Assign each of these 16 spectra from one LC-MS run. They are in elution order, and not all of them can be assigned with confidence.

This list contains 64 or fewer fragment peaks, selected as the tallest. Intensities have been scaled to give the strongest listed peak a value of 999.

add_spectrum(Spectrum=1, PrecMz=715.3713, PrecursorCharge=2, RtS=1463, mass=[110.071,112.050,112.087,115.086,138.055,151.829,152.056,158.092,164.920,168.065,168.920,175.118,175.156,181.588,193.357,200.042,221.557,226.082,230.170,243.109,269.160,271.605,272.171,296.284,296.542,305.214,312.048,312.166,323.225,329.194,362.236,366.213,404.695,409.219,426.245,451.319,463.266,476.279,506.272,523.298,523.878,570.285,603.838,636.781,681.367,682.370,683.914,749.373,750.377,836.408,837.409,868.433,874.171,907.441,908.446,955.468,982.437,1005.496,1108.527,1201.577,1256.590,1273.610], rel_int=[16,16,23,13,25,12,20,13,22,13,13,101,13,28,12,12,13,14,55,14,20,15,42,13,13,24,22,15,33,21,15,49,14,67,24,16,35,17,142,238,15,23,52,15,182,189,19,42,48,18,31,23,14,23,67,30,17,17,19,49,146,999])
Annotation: 175.118 y1 +R; 329.194 y3 +PG; 426.245 y4 +P; 523.298 y5 +P; 681.367 y7 +SA; 362.236 b1 +[TMTpro]-G; 476.279 b2 +N; 749.373 b5 +SAD; 836.408 b6 +S; 907.441 b7 +A; 158.092 y1-NH3; 312.166 y3-NH3; 409.219 y4-NH3; 506.272 y5-NH3; 112.087 imm. R-NH3; 305.214 tag ion
Peptide matches:
1) [TMTpro]-GNSADSAPPPGR - 99%
Molecular formula: C53[13C]7H97N17[15N]2O21; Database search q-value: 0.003; Taxon: Mus musculus; Neutral mass: 1428.728 Da; Order not fixed by the main ion series: S3-D5, P10-G11

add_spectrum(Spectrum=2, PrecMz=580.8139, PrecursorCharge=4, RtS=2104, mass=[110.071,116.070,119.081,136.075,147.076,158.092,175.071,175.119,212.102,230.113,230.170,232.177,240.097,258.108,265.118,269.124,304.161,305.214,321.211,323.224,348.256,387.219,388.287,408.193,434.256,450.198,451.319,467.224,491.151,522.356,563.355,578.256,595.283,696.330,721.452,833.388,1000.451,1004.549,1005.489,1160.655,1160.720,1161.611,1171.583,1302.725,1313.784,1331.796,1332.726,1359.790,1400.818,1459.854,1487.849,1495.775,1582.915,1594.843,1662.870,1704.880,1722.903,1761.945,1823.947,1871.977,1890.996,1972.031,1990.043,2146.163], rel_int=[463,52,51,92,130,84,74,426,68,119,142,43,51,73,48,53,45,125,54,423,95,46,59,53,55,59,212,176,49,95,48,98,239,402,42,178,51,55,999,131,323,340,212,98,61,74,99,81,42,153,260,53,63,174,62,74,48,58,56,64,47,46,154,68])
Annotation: 175.119 y1 +R; 304.161 y2 +E; 467.224 y3 +Y; 595.283 y4 +Q; 696.330 y5 +T; 833.388 y6 +H; 1171.583 y9 +PLQ; 1359.790 b10; 1487.849 b11 +Q; 158.092 y1-NH3; 450.198 y3-NH3; 578.256 y4-NH3; 408.193 y6-H2O²⁺; 1495.775 y12-H2O; 1594.843 y13-H2O; 1722.903 y14-H2O; 1823.947 y15-H2O; 1331.796 a10; 1459.854 a11; 110.071 imm. H; 136.075 imm. Y; 305.214 tag ion
Peptide matches:
1) [TMTpro]-SSTQVSVRPLQHTQYER - 99%
Molecular formula: C93[13C]7H163N29[15N]2O32; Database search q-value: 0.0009; Taxon: Mus musculus; Neutral mass: 2319.226 Da; Order not fixed by the main ion series: S1-R8, P9-L10

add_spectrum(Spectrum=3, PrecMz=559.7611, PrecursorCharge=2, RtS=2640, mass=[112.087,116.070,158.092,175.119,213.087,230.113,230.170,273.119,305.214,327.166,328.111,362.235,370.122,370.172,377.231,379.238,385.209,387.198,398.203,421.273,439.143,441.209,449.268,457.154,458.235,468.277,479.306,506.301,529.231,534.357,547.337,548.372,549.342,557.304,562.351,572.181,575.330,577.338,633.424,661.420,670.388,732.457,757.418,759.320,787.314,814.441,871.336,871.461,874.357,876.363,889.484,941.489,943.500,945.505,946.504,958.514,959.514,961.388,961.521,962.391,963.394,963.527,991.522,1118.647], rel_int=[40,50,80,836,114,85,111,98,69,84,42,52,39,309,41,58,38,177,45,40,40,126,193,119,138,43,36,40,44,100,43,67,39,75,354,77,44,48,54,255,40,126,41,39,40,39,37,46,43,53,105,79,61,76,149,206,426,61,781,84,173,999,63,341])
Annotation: -
Peptide matches: no peptide assigned
Neutral mass: 1117.508 Da

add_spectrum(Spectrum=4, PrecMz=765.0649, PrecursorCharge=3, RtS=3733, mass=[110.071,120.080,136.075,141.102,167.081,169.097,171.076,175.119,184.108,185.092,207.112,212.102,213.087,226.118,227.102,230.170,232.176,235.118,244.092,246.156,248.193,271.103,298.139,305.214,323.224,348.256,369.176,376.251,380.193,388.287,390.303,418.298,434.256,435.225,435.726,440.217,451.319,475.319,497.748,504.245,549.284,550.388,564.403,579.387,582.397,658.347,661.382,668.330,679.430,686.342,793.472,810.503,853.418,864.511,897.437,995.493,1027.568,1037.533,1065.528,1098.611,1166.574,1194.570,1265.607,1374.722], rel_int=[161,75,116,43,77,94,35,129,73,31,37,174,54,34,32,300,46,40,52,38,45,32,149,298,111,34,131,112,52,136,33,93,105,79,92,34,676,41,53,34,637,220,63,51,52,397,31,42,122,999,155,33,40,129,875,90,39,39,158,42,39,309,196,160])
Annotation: 451.319 y1 +K[TMTpro]; 550.388 y2 +V; 679.430 y3 +E; 793.472 y4 +N; 864.511 y5 +A; 1027.568 y6 +Y; 1098.611 y7 +A; 434.256 b1 +[TMTpro]-E; 549.284 b2 +D; 686.342 b3 +H; 897.437 b5 +PN; 497.748 b6²⁺ +P; 1065.528 b7 +A; 1194.570 b8 +E; 1265.607 b9 +A; 668.330 b3-H2O; 440.217 b5-H2O²⁺; 658.347 a3; 1037.533 a7; 1166.574 a8; 141.102 internal PA-CO; 169.097 internal PA; 184.108 internal PN-CO; 212.102 internal PN; 235.118 internal HP; 244.092 internal NE; 298.139 internal PAE; 369.176 internal PAEA; 380.193 internal PNPA; 110.071 imm. H; 136.075 imm. Y; 305.214 tag ion
Peptide matches:
1) [TMTpro]-EDHPNPAEAYANEVK[TMTpro] via the M+1 peak - 99%
Molecular formula: C88[13C]14H156N22[15N]4O33; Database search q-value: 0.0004; Taxon: Mus musculus; Neutral mass: 2292.173 Da (M+1 peak); Order not fixed by the main ion series: P4-N5

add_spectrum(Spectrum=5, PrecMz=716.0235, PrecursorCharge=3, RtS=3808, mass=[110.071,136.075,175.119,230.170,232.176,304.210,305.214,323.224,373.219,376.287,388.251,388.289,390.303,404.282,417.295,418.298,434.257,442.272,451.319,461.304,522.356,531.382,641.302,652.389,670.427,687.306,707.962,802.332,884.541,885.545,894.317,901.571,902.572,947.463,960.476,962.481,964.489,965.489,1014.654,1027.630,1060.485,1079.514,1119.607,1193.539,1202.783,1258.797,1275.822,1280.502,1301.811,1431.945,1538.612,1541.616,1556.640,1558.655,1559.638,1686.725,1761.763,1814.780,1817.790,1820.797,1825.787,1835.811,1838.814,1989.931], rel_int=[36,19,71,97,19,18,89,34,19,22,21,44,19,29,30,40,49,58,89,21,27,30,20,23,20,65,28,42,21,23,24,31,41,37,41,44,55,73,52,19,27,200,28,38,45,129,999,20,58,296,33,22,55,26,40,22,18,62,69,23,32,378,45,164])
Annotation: -
Peptide matches: no confident match
Neutral mass: 2145.049 Da

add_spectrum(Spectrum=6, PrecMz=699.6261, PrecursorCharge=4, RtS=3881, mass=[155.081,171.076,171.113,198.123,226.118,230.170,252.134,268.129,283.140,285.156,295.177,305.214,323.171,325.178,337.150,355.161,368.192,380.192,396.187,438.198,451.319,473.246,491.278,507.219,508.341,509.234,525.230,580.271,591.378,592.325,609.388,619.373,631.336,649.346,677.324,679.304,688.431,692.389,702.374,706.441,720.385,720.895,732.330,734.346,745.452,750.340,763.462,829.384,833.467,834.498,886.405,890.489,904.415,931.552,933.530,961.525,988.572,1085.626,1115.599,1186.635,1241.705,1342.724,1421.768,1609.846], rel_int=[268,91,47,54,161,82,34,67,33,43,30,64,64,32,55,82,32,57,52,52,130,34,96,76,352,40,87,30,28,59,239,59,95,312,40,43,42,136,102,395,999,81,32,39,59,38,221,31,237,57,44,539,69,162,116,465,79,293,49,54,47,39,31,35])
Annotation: 451.319 y1 +K[TMTpro]; 508.341 y2 +G; 609.388 y3 +T; 706.441 y4 +P; 763.462 y5 +G; 834.498 y6 +A; 931.552 y7 +P; 988.572 y8 +G; 1085.626 y9 +P; 1342.724 y12 +P[Oxidation]GS; 1609.846 y15 +P[Oxidation]GP; 491.278 b2 +[TMTpro]-GE; 592.325 b3 +T; 649.346 b4 +G; 720.385 b5 +A; 833.467 b6 +L; 890.489 b7 +G; 961.525 b8 +A; 1115.599 b10 +PG; 1186.635 b11 +A; 591.378 y3-H2O; 688.431 y4-H2O; 745.452 y5-H2O; 1421.768 y13-H2O; 631.336 b4-H2O; 702.374 b5-H2O; 692.389 a5; 933.530 a8; 155.081 internal PG; 171.076 internal P[Oxidation]G; 171.113 internal LG; 226.118 internal GAP; 252.134 internal PGP; 268.129 internal P[Oxidation]GP; 283.140 internal GAPG; 323.171 internal PGPA; 355.161 internal PP[Oxidation]GS; 380.192 internal PGPAG; 396.187 internal PGAP[Oxidation]G; 438.198 internal P[Oxidation]GPP[Oxidation]G; 509.234 internal PP[Oxidation]GSPG; 525.230 internal P[Oxidation]GPP[Oxidation]GS; 305.214 tag ion
Peptide matches:
1) [TMTpro]-GETGALGAPGAP[Oxidation]GPP[Oxidation]GSPGPAGPTGK[TMTpro] - 65%
Neutral mass: 2794.475 Da

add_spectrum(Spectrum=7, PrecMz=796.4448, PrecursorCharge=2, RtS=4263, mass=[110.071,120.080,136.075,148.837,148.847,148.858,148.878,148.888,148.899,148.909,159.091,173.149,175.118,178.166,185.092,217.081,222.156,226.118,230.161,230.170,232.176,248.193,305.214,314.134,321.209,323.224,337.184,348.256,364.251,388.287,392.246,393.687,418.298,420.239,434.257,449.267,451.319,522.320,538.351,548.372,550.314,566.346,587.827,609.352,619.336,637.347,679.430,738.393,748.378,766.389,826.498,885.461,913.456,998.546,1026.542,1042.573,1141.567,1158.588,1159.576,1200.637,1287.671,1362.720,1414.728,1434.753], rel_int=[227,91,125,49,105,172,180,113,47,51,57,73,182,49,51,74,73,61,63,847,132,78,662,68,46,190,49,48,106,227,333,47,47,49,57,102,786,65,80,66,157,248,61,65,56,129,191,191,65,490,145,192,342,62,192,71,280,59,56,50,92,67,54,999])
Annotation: 451.319 y1 +K[TMTpro]; 566.346 y2 +N[Deamidated]; 679.430 y3 +L; 826.498 y4 +F; 1042.573 y6 +SE; 1200.637 y8 +GT; 392.246 b1 +[TMTpro]-S; 449.267 b2 +G; 550.314 b3 +T; 637.347 b4 +S; 766.389 b5 +E; 913.456 b6 +F; 1026.542 b7 +L; 1141.567 b8 +N[Deamidated]; 619.336 b4-H2O; 748.378 b5-H2O; 364.251 a1; 522.320 a3; 609.352 a4; 738.393 a5; 885.461 a6; 998.546 a7; 120.080 imm. F; 305.214 tag ion
Peptide matches:
1) [TMTpro]-SGTSEFLN[Deamidated]K[TMTpro] - 99%
Molecular formula: C58[13C]14H116N12[15N]4O23; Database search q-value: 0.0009; Taxon: Mus musculus; Neutral mass: 1590.875 Da; Order not fixed by the main ion series: none

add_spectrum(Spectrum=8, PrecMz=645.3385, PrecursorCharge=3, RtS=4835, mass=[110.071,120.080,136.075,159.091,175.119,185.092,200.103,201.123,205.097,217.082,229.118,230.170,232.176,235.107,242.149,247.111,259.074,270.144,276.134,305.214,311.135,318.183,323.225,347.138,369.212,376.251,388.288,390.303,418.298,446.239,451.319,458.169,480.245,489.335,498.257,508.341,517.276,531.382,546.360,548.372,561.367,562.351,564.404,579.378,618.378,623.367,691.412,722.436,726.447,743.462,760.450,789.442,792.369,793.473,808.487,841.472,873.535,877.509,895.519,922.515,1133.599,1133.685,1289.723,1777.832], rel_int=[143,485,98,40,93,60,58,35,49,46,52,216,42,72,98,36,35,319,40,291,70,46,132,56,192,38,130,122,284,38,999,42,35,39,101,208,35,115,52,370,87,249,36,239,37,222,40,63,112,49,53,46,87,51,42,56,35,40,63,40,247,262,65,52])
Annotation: 451.319 y1 +K[TMTpro]; 579.378 y2 +Q; 726.447 y3 +F; 841.472 y4 +D; 205.097 b2 +FG; 318.183 b3 +I; 446.239 b4 +Q; 517.276 b5 +A; 792.369 b7 +QM[Oxidation]; 561.367 y2-H2O; 562.351 y2-NH3; 347.138 internal AQM[Oxidation]; 120.080 imm. F; 305.214 tag ion
Peptide matches:
1) FGIQAQM[Oxidation]VTTDFQK[TMTpro] - 99%
Molecular formula: C80[13C]7H137N19[15N]2O26S; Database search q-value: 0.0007; Taxon: Mus musculus; Neutral mass: 1932.994 Da; Order not fixed by the main ion series: F1-G2, Q6-M7, V8-T10

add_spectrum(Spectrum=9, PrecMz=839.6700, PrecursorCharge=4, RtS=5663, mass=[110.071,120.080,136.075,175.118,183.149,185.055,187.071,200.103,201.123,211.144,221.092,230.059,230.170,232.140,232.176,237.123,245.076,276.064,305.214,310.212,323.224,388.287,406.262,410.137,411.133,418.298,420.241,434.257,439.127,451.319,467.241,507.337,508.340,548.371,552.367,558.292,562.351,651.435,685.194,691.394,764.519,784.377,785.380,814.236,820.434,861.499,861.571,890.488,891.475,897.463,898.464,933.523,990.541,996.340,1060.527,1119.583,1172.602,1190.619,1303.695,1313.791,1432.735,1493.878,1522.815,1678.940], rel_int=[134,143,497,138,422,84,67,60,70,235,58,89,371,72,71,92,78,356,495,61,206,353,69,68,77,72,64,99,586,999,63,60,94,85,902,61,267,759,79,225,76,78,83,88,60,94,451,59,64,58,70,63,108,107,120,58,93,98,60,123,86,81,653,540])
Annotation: 451.319 y1 +K[TMTpro]; 552.367 y2 +T; 651.435 y3 +V; 764.519 y4 +I; 861.571 y5 +P; 276.064 b2 +C[Carbamidomethyl]D; 439.127 b3 +Y; 685.194 b5 +MD; 814.236 b6 +E; 996.340 b8-H2O; 411.133 a3; 183.149 internal PI-CO; 187.071 internal GE; 200.103 internal AQ; 201.123 internal VT; 211.144 internal PI; 221.092 internal YG; 245.076 internal DE; 310.212 internal PIV; 410.137 internal DYM; 562.351 internal EK[TMTpro]; 691.394 internal EK[TMTpro]E; 820.434 internal EK[TMTpro]EE; 136.075 imm. Y; 305.214 tag ion
Peptide matches:
1) C[Carbamidomethyl]DYMDEVTYGELEK[TMTpro]EEAQPIVTK[TMTpro] - 90%
Molecular formula: C134[13C]14H233N29[15N]4O50S2; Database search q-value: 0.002; Neutral mass: 3354.651 Da; Order not fixed by the main ion series: C1-D2, M4-D5, V7-Q18

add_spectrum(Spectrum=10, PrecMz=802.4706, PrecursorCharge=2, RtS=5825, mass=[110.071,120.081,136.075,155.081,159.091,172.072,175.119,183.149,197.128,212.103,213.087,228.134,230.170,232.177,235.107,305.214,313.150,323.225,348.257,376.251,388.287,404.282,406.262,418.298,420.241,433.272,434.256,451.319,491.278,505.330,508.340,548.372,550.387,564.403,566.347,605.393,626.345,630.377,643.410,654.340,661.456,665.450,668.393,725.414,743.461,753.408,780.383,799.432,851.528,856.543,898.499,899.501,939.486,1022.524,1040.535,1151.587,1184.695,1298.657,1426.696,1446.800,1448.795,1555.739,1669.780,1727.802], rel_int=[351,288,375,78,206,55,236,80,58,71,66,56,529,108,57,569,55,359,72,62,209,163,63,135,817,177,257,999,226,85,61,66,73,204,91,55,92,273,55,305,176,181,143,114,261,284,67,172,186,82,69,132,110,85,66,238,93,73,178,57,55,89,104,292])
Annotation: 451.319 y1 +K[TMTpro]; 564.403 y2 +L; 665.450 y3 +T; 851.528 y4 +W; 1184.695 y7 +AYV; 420.241 b1 +[TMTpro]-N[Deamidated]; 491.278 b2 +A; 654.340 b3 +Y; 753.408 b4 +V; 939.486 b5 +W; 1040.535 b6 +T; 1022.524 b6-H2O; 626.345 a3; 725.414 a4; 136.075 imm. Y; 159.091 imm. W; 305.214 tag ion
Peptide matches:
1) [TMTpro]-N[Deamidated]AYVWTLK[TMTpro] - 99%
Molecular formula: C64[13C]14H120N12[15N]4O19; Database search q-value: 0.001; Neutral mass: 1602.927 Da; Order not fixed by the main ion series: none

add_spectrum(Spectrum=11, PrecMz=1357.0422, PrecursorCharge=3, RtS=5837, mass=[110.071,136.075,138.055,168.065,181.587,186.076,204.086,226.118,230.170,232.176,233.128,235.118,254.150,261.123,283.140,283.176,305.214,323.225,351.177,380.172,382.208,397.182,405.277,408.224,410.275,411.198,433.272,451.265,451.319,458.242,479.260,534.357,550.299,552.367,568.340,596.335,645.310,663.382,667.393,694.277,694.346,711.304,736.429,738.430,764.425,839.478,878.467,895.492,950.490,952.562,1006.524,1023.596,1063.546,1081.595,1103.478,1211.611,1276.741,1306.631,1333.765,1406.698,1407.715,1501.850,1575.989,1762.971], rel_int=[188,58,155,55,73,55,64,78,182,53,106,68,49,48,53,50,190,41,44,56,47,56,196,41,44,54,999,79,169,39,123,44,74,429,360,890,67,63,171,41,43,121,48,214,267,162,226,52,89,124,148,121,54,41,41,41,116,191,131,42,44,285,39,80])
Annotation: 451.319 y1 +K[TMTpro]; 552.367 y2 +T; 667.393 y3 +D; 738.430 y4 +A; 839.478 y5 +T; 952.562 y6 +L; 1023.596 y7 +A; 1276.741 y10 +PGV; 1333.765 y11 +G; 1501.850 y13 +PA; 433.272 b1 +[TMTpro]-Q; 596.335 b2 +Y; 764.425 b4 +PA; 878.467 b5 +N; 1006.524 b6 +Q; 1063.546 b7 +G; 1306.631 b9 +QD; 534.357 y2-H2O; 405.277 a1; 568.340 a2; 736.429 a4; 226.118 internal PAG; 233.128 internal YP-CO; 235.118 internal HP; 254.150 internal PGV; 261.123 internal YP; 283.140 internal PAN; 397.182 internal TGTH; 411.198 internal PANQ; 479.260 internal PAGPGV; 110.071 imm. H; 136.075 imm. Y; 305.214 tag ion
Peptide matches:
1) [TMTpro]-QYPANQGQDVEYLVTGTHPYPAGPGVALTADTK[TMTpro] via the M+2 peak - 99%
Molecular formula: C170[13C]14H282N42[15N]4O57; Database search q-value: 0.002; Taxon: Mus musculus; Neutral mass: 4068.105 Da (M+2 peak); Order not fixed by the main ion series: P3-A4, Q8-D9, V10-Y20, P21-A22, P24-V26

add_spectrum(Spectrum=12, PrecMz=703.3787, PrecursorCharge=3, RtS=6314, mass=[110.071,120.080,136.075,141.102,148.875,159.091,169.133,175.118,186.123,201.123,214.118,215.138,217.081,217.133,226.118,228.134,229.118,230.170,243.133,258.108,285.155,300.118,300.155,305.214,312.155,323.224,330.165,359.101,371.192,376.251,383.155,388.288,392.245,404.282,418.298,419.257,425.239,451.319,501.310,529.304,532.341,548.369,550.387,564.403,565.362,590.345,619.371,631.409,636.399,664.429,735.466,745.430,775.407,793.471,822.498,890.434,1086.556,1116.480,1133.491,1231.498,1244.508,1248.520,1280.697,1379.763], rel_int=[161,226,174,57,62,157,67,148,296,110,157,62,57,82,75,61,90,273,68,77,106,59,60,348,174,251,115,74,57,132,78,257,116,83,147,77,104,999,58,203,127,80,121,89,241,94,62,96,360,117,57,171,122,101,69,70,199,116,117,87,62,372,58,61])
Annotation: 175.118 y1 +R; 775.407 y6; 890.434 y7 +D; 1086.556 y9 +PV; 392.245 b1 +[TMTpro]-S; 529.304 b2 +H; 186.123 y3-H2O²⁺; 501.310 a2; 110.071 imm. H; 120.080 imm. F; 159.091 imm. W; 305.214 tag ion
Peptide matches:
1) [TMTpro]-SHPFFTPVDWAELTR via the M+1 peak - 55%
Neutral mass: 2107.114 Da (M+1 peak)

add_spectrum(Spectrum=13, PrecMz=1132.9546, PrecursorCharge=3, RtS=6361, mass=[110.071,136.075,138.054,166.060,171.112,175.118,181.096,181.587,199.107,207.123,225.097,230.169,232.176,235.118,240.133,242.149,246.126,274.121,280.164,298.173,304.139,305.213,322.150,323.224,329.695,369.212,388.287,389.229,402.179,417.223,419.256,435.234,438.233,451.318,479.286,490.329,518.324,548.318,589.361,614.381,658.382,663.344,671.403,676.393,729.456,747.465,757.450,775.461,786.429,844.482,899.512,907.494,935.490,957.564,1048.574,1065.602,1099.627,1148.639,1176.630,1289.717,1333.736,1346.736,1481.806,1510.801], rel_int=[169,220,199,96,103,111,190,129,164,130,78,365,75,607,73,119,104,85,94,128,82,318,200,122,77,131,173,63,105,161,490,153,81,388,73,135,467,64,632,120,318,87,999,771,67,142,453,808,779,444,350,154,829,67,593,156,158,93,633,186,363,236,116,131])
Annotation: 451.318 y1 +K[TMTpro]; 614.381 y2 +Y; 671.403 y3 +G; 786.429 y4 +N[Deamidated]; 899.512 y5 +I; 1099.627 y7 +SI; 1333.736 y9 +PH; 419.256 b1 +[TMTpro]-N; 518.324 b2 +V; 589.361 b3 +A; 676.393 b4 +S; 775.461 b5 +V; 935.490 b6 +C[Carbamidomethyl]; 1048.574 b7 +L; 1176.630 b8 +Q; 1289.717 b9 +I; 1346.736 b10 +G; 658.382 b4-H2O; 757.450 b5-H2O; 490.329 a2; 747.465 a5; 907.494 a6; 1148.639 a8; 171.112 internal VA; 181.096 internal PT-H2O; 199.107 internal PT; 207.123 internal PH-CO; 225.097 internal HS; 235.118 internal PH; 242.149 internal LQ; 246.126 internal C[Carbamidomethyl]L-CO; 274.121 internal C[Carbamidomethyl]L; 280.164 internal PTV-H2O; 298.173 internal PTV; 304.139 internal PHS-H2O; 322.150 internal PHS; 369.212 internal PTVA; 402.179 internal C[Carbamidomethyl]LQ; 435.234 internal PHSI; 548.318 internal PHSII; 663.344 internal PHSIIN[Deamidated]; 110.071 imm. H; 136.075 imm. Y; 305.213 tag ion
Peptide matches:
1) [TMTpro]-NVASVC[Carbamidomethyl]LQIGYPTVASVPHSIIN[Deamidated]GYK[TMTpro] - 99%
Molecular formula: C141[13C]14H248N34[15N]4O44S; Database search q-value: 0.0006; Taxon: Mus musculus; Neutral mass: 3395.842 Da; Order not fixed by the main ion series: Y11-V17, P18-H19, S20-I21

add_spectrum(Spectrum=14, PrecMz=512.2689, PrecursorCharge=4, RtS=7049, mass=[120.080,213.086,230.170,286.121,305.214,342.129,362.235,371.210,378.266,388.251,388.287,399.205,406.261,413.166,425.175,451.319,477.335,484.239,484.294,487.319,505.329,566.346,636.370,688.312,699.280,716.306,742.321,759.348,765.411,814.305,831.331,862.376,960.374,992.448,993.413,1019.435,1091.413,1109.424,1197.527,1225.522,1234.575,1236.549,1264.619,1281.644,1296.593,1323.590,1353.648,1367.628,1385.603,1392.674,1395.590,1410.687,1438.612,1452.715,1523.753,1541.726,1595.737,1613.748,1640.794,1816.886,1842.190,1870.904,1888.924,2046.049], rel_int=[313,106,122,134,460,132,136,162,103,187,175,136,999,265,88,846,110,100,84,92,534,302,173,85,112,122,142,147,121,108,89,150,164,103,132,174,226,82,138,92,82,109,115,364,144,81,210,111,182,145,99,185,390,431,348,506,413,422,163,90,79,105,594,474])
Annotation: -
Peptide matches: unidentified
Neutral mass: 2045.046 Da

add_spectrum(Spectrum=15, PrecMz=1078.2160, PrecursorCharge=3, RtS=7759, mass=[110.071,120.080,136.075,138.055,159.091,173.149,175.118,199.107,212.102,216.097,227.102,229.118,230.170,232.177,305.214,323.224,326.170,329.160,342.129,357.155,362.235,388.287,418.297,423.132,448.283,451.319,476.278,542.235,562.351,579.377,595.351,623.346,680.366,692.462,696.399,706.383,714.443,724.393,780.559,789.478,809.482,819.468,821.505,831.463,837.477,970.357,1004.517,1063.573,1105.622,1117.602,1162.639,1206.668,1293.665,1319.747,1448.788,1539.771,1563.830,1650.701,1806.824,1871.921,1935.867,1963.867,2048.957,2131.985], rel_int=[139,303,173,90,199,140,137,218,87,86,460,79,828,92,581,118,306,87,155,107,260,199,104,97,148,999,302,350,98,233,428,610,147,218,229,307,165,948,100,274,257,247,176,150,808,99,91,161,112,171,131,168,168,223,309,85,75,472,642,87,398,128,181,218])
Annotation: 451.319 y1 +K[TMTpro]; 579.377 y2 +Q; 692.462 y3 +L; 821.505 y4 +E; 1563.830 y10; 362.235 b1 +[TMTpro]-G; 476.278 b2 +N; 623.346 b3 +F; 724.393 b4 +T; 837.477 b5 +L; 1063.573 b7 +PE; 1162.639 b8 +V; 1806.824 b13; 1935.867 b14 +E; 2048.957 b15 +I; 562.351 y2-NH3; 706.383 b4-H2O; 819.468 b5-H2O; 2131.985 b16-H2O; 448.283 a2; 595.351 a3; 696.399 a4; 809.482 a5; 199.107 internal PE-CO; 227.102 internal PE; 229.118 internal EV; 326.170 internal PEV; 120.080 imm. F; 136.075 imm. Y; 305.214 tag ion
Peptide matches:
1) [TMTpro]-GNFTLPEVAEC[Carbamidomethyl]FDEITYVELQK[TMTpro] + a sodium ion in place of a proton (+21.982 Da) (site open) - 90%
Taxon: Mus musculus; Neutral mass: 3231.626 Da

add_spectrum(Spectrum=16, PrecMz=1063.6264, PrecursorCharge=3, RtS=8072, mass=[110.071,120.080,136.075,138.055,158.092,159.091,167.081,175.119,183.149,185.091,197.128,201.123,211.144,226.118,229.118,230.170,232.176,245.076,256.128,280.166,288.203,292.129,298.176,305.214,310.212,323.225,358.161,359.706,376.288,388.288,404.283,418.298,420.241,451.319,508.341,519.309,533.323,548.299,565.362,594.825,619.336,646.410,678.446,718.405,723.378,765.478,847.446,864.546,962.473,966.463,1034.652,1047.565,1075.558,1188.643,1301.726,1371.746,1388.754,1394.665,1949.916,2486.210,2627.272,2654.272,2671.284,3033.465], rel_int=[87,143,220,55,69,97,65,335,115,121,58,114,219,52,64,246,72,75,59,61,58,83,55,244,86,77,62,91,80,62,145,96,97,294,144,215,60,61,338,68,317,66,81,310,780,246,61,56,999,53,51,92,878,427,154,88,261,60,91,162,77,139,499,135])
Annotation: 451.319 y1 +K[TMTpro]; 508.341 y2 +G; 565.362 y3 +G; 678.446 y4 +L; 765.478 y5 +S; 864.546 y6 +V; 1034.652 y8 +GL; 420.241 b1 +[TMTpro]-D; 548.299 b2 +Q; 619.336 b3 +A; 718.405 b4 +V; 847.446 b5 +E; 962.473 b6 +N[Deamidated]; 1075.558 b7 +I; 1188.643 b8 +L; 1301.726 b9 +L; 1388.754 b10 +S; 1047.565 a7; 167.081 internal SP-H2O; 183.149 internal PL-CO; 185.091 internal SP; 201.123 internal LS; 211.144 internal PL; 229.118 internal VE; 245.076 internal EN[Deamidated]; 280.166 internal LSP-H2O; 298.176 internal LSP; 310.212 internal PLV; 358.161 internal EN[Deamidated]I; 305.214 tag ion
Peptide matches:
1) [TMTpro]-DQAVEN[Deamidated]ILLSPLVVASSLGLVSLGGK[TMTpro] - 99%
Molecular formula: C131[13C]14H248N30[15N]4O44; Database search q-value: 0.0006; Taxon: Mus musculus; Neutral mass: 3187.857 Da; Order not fixed by the main ion series: P11-L18, G19-L20

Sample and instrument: The sample was sourced from Mus musculus. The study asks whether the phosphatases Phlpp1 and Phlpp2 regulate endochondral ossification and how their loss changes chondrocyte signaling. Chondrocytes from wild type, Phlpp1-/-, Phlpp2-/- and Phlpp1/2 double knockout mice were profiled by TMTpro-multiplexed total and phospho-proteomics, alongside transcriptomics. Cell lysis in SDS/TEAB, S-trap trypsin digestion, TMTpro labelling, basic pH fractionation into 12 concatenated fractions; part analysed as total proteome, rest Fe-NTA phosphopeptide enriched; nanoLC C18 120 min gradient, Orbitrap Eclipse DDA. Sample details: material: chondrocytes; extract: total protein (unenriched); fraction: 01. Enzymatic digestion was performed using trypsin.